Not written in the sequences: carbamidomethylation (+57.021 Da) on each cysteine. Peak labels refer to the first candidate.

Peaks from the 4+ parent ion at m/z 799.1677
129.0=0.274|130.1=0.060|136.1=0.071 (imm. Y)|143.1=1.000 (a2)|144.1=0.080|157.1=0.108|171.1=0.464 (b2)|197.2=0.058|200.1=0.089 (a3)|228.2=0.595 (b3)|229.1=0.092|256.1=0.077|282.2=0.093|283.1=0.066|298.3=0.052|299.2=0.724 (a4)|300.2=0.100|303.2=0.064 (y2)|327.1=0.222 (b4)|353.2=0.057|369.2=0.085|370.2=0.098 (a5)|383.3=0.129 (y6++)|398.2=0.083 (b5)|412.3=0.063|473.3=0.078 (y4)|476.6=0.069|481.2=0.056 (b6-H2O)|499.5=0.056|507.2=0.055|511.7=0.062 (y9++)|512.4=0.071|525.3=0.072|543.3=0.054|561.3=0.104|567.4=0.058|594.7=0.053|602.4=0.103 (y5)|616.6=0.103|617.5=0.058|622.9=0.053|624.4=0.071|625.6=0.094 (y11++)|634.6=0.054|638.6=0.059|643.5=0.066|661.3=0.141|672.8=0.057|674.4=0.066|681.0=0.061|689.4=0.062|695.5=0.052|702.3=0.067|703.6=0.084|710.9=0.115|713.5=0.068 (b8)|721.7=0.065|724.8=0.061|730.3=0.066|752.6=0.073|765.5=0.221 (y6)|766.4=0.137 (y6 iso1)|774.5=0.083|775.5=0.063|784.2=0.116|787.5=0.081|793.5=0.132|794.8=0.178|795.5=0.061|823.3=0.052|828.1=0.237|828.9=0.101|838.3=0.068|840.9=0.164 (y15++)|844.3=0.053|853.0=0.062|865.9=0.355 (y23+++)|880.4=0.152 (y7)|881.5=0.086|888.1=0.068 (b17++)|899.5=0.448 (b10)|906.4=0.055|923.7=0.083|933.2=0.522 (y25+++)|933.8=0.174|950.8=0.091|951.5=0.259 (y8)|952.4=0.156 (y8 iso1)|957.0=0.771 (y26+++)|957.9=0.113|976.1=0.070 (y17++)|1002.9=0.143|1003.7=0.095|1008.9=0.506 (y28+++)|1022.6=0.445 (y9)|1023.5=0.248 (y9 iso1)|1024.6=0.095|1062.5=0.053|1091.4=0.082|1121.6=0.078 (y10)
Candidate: AVGVATTLVSDTQRDPYVAQVAADYEAVRK
Assignment confidence: confident, 99%
Competing matches: none found
Calculated monoisotopic mass: 3192.6415 Da
Share of listed intensity explained: 60%
Cleavages seen: 19 of 29
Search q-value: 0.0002
Observed mass: 3192.642 Da

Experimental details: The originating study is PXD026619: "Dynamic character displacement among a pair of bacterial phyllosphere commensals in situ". The study covers Rhizobium sp. Leaf68 and Sphingomonas sp. Leaf257. Digestion was done with trypsin. Acquisition: HCD on Orbitrap Fusion. Fragments were measured at unit resolution, so match them within 0.5 m/z.